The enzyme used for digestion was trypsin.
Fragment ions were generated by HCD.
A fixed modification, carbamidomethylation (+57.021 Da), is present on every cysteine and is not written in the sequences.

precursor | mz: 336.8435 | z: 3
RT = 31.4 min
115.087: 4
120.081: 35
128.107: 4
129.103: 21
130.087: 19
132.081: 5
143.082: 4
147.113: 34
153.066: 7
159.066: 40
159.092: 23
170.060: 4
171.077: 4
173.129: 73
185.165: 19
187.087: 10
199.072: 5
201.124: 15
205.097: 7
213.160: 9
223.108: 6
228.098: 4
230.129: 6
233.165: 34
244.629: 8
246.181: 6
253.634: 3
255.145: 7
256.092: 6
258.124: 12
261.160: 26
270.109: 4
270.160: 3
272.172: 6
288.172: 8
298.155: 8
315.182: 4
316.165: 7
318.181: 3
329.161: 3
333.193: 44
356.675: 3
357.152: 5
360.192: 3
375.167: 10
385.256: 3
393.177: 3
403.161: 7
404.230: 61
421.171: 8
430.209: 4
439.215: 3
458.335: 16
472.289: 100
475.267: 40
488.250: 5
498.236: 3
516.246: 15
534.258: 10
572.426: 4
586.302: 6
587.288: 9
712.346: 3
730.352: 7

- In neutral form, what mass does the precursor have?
  Result 1007.509 Da; calc: (m/z − 1.00728) × 3.

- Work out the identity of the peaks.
  y1 +K	147.113
y2 +W	333.193
y3 +A	404.230
y4 +A	475.267
b2 +IF	261.160
b3 +G	318.181
b5 +SE	534.258
y1-H2O	129.103
y1-NH3	130.087
y2-H2O	315.182
y2-NH3	316.165
y5-H2O	586.302
y7-H2O	730.352
y8-H2O++	439.215
b5-H2O	516.246
b6-H2O	587.288
a2	233.165
int AA-CO	115.087
int AA	143.082
int FG	205.097
int AW-CO	230.129
int AW	258.124
int AAW	329.161
int FGSE	421.171
immonium F	120.081
immonium W	159.092

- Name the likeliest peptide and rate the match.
  #1 IFGSEAAWK	99%

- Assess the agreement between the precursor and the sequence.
  A theoretical m/z of 336.8432 puts the error at +1.0 ppm.